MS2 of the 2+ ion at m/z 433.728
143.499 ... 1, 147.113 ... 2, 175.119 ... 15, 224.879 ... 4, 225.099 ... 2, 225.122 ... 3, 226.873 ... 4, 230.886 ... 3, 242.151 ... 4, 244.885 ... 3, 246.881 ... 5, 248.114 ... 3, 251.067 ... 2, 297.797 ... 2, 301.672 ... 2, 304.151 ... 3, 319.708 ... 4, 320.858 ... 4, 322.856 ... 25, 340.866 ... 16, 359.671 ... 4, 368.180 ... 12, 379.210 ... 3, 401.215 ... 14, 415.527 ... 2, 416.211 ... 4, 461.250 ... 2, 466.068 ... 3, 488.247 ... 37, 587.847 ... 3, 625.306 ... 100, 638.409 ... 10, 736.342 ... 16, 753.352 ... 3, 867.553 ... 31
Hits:
1) IQHSPER [very strong]
Molecular formula: C36H59N13O12 | Calculated mass: 865.4406 Da | Explained intensity: 59% | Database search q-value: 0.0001 | From protein: Bcl-2-associated transcription factor 1 (BCLAF1, Q9NYF8) | Protein positions: 265-271 | Taxon: Homo sapiens | Specificity: one end was not made by the enzyme | Order not fixed by the main ion series: I1-Q2, P5-E6
Annotated peaks:
ion	m/z
y(1)	175.12
internal HS	225.10
b(2)-NH3	225.12
b(2)	242.15
y(5)-H2O^2	304.15
y(6)-H2O^2	368.18
b(3)	379.21
y(3)	401.22
y(4)	488.25
y(5)	625.31
y(6)-NH3	736.34

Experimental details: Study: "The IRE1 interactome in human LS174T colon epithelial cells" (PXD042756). The biological material was derived from Homo sapiens. Conditions of this sample: strain: LS174T; material: colon epithelial cell line. Digestion enzyme: trypsin. Instrument | Q Exactive. Fragments with a clear isotope pattern were recalculated as singly charged ions.